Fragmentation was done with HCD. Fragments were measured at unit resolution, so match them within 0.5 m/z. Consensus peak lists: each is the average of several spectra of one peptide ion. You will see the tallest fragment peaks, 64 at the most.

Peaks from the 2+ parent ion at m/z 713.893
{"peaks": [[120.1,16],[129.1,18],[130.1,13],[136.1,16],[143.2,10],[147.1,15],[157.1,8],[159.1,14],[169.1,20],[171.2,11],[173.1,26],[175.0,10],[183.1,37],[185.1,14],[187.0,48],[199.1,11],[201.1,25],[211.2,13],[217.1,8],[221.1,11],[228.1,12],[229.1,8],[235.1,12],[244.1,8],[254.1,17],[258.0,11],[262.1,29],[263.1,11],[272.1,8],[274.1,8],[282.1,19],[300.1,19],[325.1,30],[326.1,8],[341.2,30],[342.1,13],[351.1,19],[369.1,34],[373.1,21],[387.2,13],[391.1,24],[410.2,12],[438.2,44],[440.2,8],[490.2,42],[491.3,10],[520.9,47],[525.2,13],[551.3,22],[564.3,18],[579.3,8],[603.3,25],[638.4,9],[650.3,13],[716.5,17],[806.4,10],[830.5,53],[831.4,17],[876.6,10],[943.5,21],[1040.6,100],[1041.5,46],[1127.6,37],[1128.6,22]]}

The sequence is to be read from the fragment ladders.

Taking the precursor at m/z 713.893 with its charge of 2+, we get a neutral mass of 1425.771 Da.

y ions read from the C-terminal end; the starting point is water plus a proton (19.018):
y1 147.1: +128.1 = K/Q
y2 262.1: +115.0 = D
y3 391.1: +129.0 = E
y4 490.2: +99.1 = V
y5 603.3: +113.1 = L/I
y6 716.5: +113.2 = L/I
y7 830.5: +114.0 = N
y8 943.5: +113.0 = L/I
y9 1040.6: +97.1 = P
y10 1127.6: +87.0 = S
Last y ion to whole peptide (MH+): 299.2 = maybe L/I + W; order not shown

b ions: N-terminus first, starting mass one proton (1.007):
b? 187.0: +186.0 = maybe W, or A + D, or E + G, or S + V; order not shown
b? 300.1: +113.1 = L/I
b? 387.2: +87.1 = S

The steps fix <gap 186.0>LSPLNLLVED(K/Q), where a mass stands for residues that they leave open. Leu and Ile weigh the same, so both are written L.

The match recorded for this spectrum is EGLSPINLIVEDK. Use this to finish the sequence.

EG accounts for the 186.0 gap (calc. 186.064).
Peptide mass: 1425.772 Da (calculated).

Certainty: 0.99
Marked peaks: 129.1 y1-18 | 147.1 y1 | 159.1 a2 | 169.1 b2-18 | 187.0 b2 | 244.1 y2-18 | 262.1 y2 | 272.1 a3 | 282.1 b3-18 | 300.1 b3 | 369.1 b4-18 | 373.1 y3-18 | 387.2 b4 | 391.1 y3 | 490.2 y4 | 491.3 y4 M+1 | 520.9 y9^2 | 564.3 y10^2 | 579.3 b6-18 | 603.3 y5 | 716.5 y6 | 806.4 b8-18 | 830.5 y7 | 831.4 y7 M+1 | 943.5 y8 | 1040.6 y9 | 1041.5 y9 M+1 | 1127.6 y10 | 1128.6 y10 M+1